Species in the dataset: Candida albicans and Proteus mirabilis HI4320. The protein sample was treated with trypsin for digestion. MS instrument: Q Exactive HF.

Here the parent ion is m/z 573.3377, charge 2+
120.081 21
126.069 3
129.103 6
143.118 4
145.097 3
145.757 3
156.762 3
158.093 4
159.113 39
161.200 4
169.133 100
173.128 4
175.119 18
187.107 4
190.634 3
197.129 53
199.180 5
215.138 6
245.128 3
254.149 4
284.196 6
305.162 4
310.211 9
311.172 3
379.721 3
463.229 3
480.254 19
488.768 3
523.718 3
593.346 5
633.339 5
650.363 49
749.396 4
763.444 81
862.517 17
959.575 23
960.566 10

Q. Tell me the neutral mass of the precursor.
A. 1144.661 Da. Working: subtract the proton mass 1.00728 from the m/z, then multiply by 2.

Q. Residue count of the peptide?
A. 11 residues long.

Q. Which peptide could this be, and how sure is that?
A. SVPVLGLGTFR
Conf.: 0.99

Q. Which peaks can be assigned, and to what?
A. immonium F = 120.081 | y_1-NH3 = 158.093 | a_2 = 159.113 | VP-CO internal = 169.133 | y_1 = 175.119 | b_2 = 187.107 | VP internal = 197.129 | LGL internal = 284.196 | y_2-NH3 = 305.162 | PVL internal = 310.211 | y_4-NH3 = 463.229 | y_4 = 480.254 | y_5 = 593.346 | y_6-NH3 = 633.339 | y_6 = 650.363 | y_7 = 763.444 | y_8 = 862.517 | y_9 = 959.575